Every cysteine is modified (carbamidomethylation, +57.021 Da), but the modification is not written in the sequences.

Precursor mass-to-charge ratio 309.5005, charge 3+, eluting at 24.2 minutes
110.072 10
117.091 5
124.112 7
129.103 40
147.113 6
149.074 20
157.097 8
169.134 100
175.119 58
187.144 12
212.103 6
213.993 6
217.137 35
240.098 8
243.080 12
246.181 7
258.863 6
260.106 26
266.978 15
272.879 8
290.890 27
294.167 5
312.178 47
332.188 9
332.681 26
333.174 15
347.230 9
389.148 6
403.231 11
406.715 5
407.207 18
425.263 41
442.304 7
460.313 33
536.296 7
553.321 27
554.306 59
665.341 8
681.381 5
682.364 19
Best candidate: LMQQ(deam)LHR
Probability correct: 0.75
Alternatives: LMQ(deam)QLHR (confidence 0.20)
The peaks do not settle the modification site.
Annotation, assuming the first:
110.072 10 imm(H)
117.091 5 ?
124.112 7 ?
129.103 40 ?
147.113 6 ?
149.074 20 ?
157.097 8 ?
169.134 100 ?
175.119 58 y1
187.144 12 ?
212.103 6 ?
213.993 6 ?
217.137 35 a2
240.098 8 ?
243.080 12 ?
246.181 7 ?
258.863 6 ?
260.106 26 ?
266.978 15 ?
272.879 8 ?
290.890 27 ?
294.167 5 y2-H2O
312.178 47 y2
332.188 9 ?
332.681 26 ?
333.174 15 y5-NH3++
347.230 9 ?
389.148 6 internal MQQ(deam)
403.231 11 ?
406.715 5 ?
407.207 18 y6++
425.263 41 y3
442.304 7 ?
460.313 33 ?
536.296 7 y4-H2O
553.321 27 ?
554.306 59 y4
665.341 8 y5-NH3
681.381 5 ?
682.364 19 y5

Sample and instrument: Derived from Homo sapiens. The proteins were cleaved with trypsin. Peptide fragmentation: HCD.